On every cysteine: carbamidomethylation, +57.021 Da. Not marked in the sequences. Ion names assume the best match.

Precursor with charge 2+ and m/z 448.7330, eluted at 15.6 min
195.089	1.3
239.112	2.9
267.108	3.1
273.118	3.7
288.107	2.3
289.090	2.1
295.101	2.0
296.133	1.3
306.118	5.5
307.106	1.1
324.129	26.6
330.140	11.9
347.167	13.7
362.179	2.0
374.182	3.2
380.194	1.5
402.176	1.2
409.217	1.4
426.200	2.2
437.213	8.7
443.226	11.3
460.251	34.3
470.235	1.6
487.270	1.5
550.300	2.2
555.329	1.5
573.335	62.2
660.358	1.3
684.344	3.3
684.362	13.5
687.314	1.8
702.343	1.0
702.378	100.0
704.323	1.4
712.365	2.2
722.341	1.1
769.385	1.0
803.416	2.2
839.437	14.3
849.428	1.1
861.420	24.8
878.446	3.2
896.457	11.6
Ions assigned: b(2) 195.089, int(HE-CO) 239.112, int(HE) 267.108, y(2)-NH3 273.118, a(3) 296.133, b(3)-H2O 306.118, b(3) 324.129, y(3)-NH3 330.140, y(3) 347.167, int(HEI-H2O) 362.179, int(HEI) 380.194, a(4) 409.217, b(4) 437.213, y(4)-NH3 443.226, y(4) 460.251, b(5) 550.300, y(5)-H2O 555.329, y(5) 573.335, y(6)-H2O 684.362, y(6) 702.378, b(7) 722.341, y(7) 839.437, parent 896.457
First choice: GHEIIGDR
Match probability: 99%
Could also be: -
Modifications: none
Calculated monoisotopic mass: 895.4512 Da
Precursor error: +0.3 ppm
Intensity explained: 85%
Cleavages seen: 6 of 7
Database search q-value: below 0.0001
Source protein: beta-N-acetylhexosaminidase (CCNA_02085, A0A0H3C9G9)
Location: 139-146
Organism: Caulobacter vibrioides
Precursor neutral mass: 895.451 Da
Residues whose order the peaks leave open: G6-D7

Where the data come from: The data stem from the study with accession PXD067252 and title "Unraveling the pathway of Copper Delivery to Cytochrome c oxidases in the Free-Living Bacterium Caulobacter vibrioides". Origin (species): Caulobacter vibrioides NA1000. Protease for the digest: trypsin. Spectra from timsTOF Pro.